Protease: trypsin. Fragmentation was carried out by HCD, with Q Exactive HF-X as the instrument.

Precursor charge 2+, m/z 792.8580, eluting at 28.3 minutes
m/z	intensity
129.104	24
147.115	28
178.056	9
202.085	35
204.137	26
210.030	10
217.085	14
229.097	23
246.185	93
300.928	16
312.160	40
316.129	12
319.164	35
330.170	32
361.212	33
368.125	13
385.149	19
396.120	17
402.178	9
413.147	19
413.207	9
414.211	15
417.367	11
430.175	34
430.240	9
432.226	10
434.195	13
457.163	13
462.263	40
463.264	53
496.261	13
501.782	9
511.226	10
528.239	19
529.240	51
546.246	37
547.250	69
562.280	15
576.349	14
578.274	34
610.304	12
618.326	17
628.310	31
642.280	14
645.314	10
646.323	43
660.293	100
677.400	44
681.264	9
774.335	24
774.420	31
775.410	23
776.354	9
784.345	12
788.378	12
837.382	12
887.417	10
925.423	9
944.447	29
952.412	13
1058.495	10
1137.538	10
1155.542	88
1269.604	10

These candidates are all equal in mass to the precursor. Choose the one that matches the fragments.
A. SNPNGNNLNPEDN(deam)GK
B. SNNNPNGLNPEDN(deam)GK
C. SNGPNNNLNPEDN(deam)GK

B = SNNNPNGLNPEDN(deam)GK.

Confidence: 99%
Ions assigned: {"660.293": "y6", "1155.542": "y11", "319.164": "y3", "202.085": "b2", "578.274": "y11++", "430.175": "b4", "944.447": "y9", "147.115": "y1", "204.137": "y2", "774.335": "y7", "129.104": "y1-H2O", "413.147": "b4-NH3", "642.280": "y6-H2O", "434.195": "y4", "457.163": "int. PEDN(deam)", "496.261": "int. PNGLN", "316.129": "b3", "784.345": "parent-NH3++", "1058.495": "y10", "1137.538": "y11-H2O", "887.417": "y8", "681.264": "b7-NH3", "402.178": "a4", "925.423": "b9"}